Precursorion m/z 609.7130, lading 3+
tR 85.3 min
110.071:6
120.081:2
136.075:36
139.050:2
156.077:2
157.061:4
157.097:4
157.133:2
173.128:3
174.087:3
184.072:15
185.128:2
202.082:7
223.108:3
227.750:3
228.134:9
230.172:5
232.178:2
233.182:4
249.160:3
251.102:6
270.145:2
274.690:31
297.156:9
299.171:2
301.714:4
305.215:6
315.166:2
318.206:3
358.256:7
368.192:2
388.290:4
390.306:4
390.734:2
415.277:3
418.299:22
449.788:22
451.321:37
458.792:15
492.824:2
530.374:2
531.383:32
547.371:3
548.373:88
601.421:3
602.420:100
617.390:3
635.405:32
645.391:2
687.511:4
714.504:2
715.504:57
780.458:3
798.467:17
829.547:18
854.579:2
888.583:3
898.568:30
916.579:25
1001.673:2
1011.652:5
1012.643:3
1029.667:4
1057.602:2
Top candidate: (tmtpro)-LLALNSLYSPK(tmtpro) - 0.99
Modified residues: a TMTpro tag on the N-terminus and a TMTpro tag on K11
Chemical formula: C73[13C]14H145N15[15N]4O22
Calculated monoisotopic mass: 1826.1163 Da
Intensity explained: 84%
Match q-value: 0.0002
Protein match: DNA-dependent protein kinase catalytic subunit (PRKDC, P78527)
Observed mass: 1826.117 Da
Residues the ladder does not order: none
Matched peaks: 136.08 is immonium Y, 157.13 is internal-LA-28, 174.09 is internal-NS-28, 184.07 is internal-NS-18, 185.13 is internal-LA, 202.08 is internal-NS, 223.11 is internal-YS-28, 228.13 is internal-LN, 251.10 is internal-YS, 274.69 is y2^2, 297.16 is internal-LNS-18, 299.17 is internal-ALN, 305.22 is tag ion, 315.17 is internal-LNS, 318.21 is y3^2, 390.31 is a1, 390.73 is y4-18^2, 418.30 is b1, 451.32 is y1, 531.38 is b2, 548.37 is y2, 602.42 is b3, 617.39 is y3-18, 635.41 is y3, 687.51 is a4, 715.50 is b4, 780.46 is y4-18, 798.47 is y4, 829.55 is b5, 888.58 is a6, 898.57 is b6-18, 916.58 is b6, 1001.67 is a7, 1011.65 is b7-18, 1012.64 is b7-17, 1029.67 is b7

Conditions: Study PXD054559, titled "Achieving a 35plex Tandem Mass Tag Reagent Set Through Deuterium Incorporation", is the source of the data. Sample origin: Homo sapiens. Recorded for this sample: material: cells. The digest was prepared with trypsin. For these spectra the fragmentation method was HCD.